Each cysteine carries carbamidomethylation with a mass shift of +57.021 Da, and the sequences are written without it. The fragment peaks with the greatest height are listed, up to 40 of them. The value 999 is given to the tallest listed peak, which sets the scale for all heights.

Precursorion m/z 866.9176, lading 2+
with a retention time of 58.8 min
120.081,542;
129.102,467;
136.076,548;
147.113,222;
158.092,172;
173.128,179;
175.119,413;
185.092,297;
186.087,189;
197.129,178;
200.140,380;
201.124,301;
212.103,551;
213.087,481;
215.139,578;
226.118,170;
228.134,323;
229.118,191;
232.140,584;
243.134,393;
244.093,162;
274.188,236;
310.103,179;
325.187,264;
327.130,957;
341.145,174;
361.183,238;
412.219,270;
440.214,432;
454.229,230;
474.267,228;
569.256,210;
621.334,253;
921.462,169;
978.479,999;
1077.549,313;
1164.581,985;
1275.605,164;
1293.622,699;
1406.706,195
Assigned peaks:
- immonium F, 120.081
- y1-NH3, 158.092
- y1, 175.119
- a2, 185.092
- internal-NL-CO, 200.140
- internal-PN, 212.103
- b2, 213.087
- internal-LE-CO, 215.139
- internal-NL, 228.134
- y2, 232.140
- internal-LE, 243.134
- b3-NH3, 310.103
- internal-PNL, 325.187
- b3, 327.130
- y3, 361.183
- a4, 412.219
- b4, 440.214
- internal-PNLE, 454.229
- y4, 474.267
- b5, 569.256
- y5, 621.334
- y7, 921.462
- y8, 978.479
- y9, 1077.549
- y10, 1164.581
- y11-H2O, 1275.605
- y11, 1293.622
- y12, 1406.706
Hits:
- DPNLESVGNWFLEGR (near certain)
Modifications: none
Chemical formula: C77H113N21O25
Precursor error: -0.6 ppm
Explained intensity: 79%
Cleavages seen: 12 of 14
Taxon: Aliivibrio salmonicida
Neutral mass: 1731.821 Da

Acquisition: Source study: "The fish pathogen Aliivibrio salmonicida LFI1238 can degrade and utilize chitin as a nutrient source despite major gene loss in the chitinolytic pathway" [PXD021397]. Material from Aliivibrio salmonicida LFI1238 was analysed. Recorded for this sample: strain: LFI1238; medium: minimal medium with 1% beta-chitin as sole carbon source; time: mid-exponential phase. Digestion protease: trypsin. Fragmentation by HCD; spectra measured on Q Exactive.